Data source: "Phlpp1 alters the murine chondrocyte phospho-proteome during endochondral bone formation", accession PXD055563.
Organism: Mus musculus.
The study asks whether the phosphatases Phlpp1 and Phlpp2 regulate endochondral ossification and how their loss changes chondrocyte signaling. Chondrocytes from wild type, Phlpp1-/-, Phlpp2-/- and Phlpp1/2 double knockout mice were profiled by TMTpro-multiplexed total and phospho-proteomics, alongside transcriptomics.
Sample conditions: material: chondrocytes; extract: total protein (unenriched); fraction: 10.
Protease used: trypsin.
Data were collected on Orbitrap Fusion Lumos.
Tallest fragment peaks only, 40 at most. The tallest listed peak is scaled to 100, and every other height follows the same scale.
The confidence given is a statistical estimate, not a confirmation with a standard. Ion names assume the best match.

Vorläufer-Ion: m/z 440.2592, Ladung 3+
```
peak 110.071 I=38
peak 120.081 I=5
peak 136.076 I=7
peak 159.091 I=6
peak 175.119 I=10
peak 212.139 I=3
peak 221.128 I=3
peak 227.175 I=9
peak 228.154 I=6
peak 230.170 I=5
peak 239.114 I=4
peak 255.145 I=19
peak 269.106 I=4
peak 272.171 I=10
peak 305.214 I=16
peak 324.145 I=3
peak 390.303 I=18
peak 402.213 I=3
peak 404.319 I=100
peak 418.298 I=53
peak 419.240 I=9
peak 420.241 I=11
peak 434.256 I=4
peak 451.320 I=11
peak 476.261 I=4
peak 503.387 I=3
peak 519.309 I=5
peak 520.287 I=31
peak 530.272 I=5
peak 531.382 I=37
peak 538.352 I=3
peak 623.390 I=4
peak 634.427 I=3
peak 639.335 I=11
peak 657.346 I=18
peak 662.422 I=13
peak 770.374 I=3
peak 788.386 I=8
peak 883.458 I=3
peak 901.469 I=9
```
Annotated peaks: 110.071 -> immonium H, 120.081 -> immonium F, 175.119 -> y1, 239.114 -> int HT, 255.145 -> y2-NH3, 269.106 -> int MH, 272.171 -> y2, 305.214 -> tag ion, 390.303 -> a1, 402.213 -> y3-NH3, 418.298 -> b1, 419.240 -> y3, 434.256 -> precursor-H2O³⁺, 503.387 -> a2, 520.287 -> y4, 531.382 -> b2, 634.427 -> a3, 639.335 -> y5-H2O, 657.346 -> y5, 662.422 -> b3, 770.374 -> y6-H2O, 788.386 -> y6, 883.458 -> y7-H2O, 901.469 -> y7
Ranking:
- [TMTpro]-ILMHTFPR: 99%
Modifications: a TMTpro tag on the N-terminus
Calculated mass: 1317.7552 Da
Matched intensity: 64%
Backbone bonds with an ion: 7 of 7
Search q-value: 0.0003
Source protein: Nucleolar complex protein 3 homolog (Noc3l, Q8VI84)
Protein positions: 650-657
Protein's organism: Mus musculus
Residues whose order the peaks leave open: none